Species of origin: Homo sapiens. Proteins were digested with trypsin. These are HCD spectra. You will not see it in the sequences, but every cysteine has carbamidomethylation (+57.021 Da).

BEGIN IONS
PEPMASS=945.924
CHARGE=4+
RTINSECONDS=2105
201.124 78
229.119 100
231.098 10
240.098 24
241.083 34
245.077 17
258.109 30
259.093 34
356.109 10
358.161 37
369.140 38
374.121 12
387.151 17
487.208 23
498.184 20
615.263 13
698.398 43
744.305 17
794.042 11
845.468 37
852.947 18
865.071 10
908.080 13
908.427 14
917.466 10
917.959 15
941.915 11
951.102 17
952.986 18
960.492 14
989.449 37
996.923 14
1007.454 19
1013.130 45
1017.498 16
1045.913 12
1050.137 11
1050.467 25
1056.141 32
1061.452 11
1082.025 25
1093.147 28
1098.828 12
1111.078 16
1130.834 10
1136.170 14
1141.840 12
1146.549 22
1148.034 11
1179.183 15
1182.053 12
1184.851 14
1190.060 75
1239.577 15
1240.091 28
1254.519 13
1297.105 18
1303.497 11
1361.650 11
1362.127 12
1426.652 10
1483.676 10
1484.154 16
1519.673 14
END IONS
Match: VEEEQEADEEDVSEEEAESKEGTNKDFPQNAIR (confident)
Formula: C154H238N42O69
Measured neutral mass: 3779.667 Da
Fragment annotation:
a2	201.124
b2	229.119
EE-CO internal	231.098
EQ-H2O internal	240.098
EE-H2O internal	241.083
DE internal	245.077
EQ internal	258.109
EE internal	259.093
DEE-H2O internal	356.109
b3	358.161
EEQ-H2O internal	369.140
DEE internal	374.121
EEQ internal	387.151
b4	487.208
b5	615.263
y6	698.398
b6	744.305
y7	845.468
y15²⁺	852.947
y23³⁺	865.071
y24³⁺	908.080
y16²⁺	917.466
y25³⁺	951.102
y17²⁺	952.986
y8	960.492
y26³⁺	989.449
y27³⁺	1013.130
y18²⁺	1017.498
y28³⁺	1056.141
y19²⁺	1082.025
y29³⁺	1098.828
y30³⁺	1141.840
y20²⁺	1146.549
y31³⁺	1184.851
y21²⁺	1190.060
y22²⁺	1239.577
y23²⁺	1297.105
b11	1303.497
y24²⁺	1361.650
y26²⁺	1483.676